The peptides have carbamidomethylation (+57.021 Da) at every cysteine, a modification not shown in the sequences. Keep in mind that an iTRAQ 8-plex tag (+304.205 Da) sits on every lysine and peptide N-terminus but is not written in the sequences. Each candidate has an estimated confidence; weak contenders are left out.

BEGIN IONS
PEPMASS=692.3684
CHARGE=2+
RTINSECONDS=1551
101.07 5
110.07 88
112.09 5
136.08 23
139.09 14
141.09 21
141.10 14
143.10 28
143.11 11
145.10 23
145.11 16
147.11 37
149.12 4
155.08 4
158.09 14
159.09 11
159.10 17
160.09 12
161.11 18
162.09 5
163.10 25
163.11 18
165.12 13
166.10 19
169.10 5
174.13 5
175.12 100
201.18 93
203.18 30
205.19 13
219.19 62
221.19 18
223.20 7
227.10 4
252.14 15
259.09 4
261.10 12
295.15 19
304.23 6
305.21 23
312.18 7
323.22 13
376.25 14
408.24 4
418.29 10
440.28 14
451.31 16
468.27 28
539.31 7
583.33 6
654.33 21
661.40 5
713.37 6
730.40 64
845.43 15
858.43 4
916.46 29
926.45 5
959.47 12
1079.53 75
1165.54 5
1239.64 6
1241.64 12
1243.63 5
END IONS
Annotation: 175.12: y1 | 312.18: y2 | 583.33: y5 | 730.40: y6 | 845.43: y7 | 916.46: y8 | 468.27: b1 | 539.31: b2 | 654.33: b3 | 858.43: b5 | 959.47: b6 | 158.09: y1-NH3 | 295.15: y2-NH3 | 408.24: y3-NH3 | 713.37: y6-NH3 | 440.28: a1 | 110.07: immonium H | 112.09: immonium R-NH3 | 136.08: immonium Y | 305.21: whole tag
Peptide: YADFGTLHR, confident
Mods: only the fixed ones | Chemical formula: C56[13C]7H94N17[15N]O17 | Calculated monoisotopic mass: 1382.7250 Da | Bond coverage: 8 of 8 | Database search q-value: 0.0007 | Measured neutral mass: 1382.722 Da | Order taken from the database: none

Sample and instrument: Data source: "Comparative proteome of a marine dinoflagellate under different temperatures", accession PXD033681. The biological material was derived from Prorocentrum donghaiense. Sample details: material: cells; medium: K medium in filtered seawater (30 psu); itraq mix: 19, 22, 25 and 28 °C, two biological replicates each. enzyme=trypsin. Instrument: Q Exactive; fragmentation: HCD.